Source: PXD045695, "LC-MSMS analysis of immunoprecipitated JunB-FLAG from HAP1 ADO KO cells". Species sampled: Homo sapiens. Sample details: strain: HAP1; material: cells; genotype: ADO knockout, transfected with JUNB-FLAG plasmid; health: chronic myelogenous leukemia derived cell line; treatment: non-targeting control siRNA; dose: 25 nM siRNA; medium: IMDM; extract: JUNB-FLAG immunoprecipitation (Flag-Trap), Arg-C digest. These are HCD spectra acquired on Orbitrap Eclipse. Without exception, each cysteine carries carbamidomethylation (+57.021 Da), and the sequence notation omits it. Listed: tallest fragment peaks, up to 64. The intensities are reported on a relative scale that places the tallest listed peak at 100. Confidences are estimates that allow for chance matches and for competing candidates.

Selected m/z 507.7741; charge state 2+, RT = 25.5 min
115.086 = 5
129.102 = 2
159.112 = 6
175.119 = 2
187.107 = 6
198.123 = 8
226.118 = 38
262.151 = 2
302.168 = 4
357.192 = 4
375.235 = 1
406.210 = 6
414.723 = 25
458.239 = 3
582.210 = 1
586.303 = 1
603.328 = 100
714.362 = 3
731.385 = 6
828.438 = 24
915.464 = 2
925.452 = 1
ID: VSPQPMISR
Confidence in the match: almost certain, 99%
Could also be: nothing close
Molecular formula: C43H75N13O13S; Monoisotopic mass: 1013.5328 Da; Precursor error: +0.8 ppm; Matched intensity: 96%; Protein's organism: Homo sapiens; Order not fixed by the main ion series: P5-M6
Annotation:
175.119  y1
262.151  y2
375.235  y3
603.328  y5
302.168  y5(2+)
731.385  y6
828.438  y7
414.723  y7(2+)
915.464  y8
458.239  y8(2+)
187.107  b2
586.303  y5-NH3
714.362  y6-NH3
357.192  y6-H2O(2+)
406.210  y7-NH3(2+)
159.112  a2
198.123  internal PQ-CO
226.118  internal PQ